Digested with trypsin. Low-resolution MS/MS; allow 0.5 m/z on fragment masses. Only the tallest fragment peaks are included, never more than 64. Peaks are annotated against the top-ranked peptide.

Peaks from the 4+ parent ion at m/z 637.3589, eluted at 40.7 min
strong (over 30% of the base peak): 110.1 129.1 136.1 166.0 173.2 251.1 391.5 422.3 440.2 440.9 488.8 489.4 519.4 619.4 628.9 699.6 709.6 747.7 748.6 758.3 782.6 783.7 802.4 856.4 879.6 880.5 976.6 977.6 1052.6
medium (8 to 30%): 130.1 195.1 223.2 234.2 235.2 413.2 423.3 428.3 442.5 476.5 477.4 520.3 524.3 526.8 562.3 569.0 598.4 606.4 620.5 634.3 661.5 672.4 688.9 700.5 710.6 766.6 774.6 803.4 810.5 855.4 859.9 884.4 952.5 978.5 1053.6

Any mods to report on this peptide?
None.

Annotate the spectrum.
* 110.1 = H immonium
* 223.2 = a(2)
* 251.1 = b(2)
* 526.8 = b(10)++
* 598.4 = y(5)
* 672.4 = b(13)++ or b(6)-H2O
* 699.6 = y(13)++
* 774.6 = y(15)-H2O++
* 782.6 = y(7)
* 783.7 = y(15)++
* 879.6 = y(8)
* 880.5 = y(8) isotope
* 884.4 = b(8)
* 976.6 = y(9)
* 977.6 = y(9) isotope
* 1052.6 = b(10)
* 1053.6 = b(10) isotope

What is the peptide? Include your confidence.
LHPGREGHPAPPPVKPPPSPVNIR
Confidence in the match: confident, 99%

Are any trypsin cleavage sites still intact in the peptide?
After R5; 1 in total.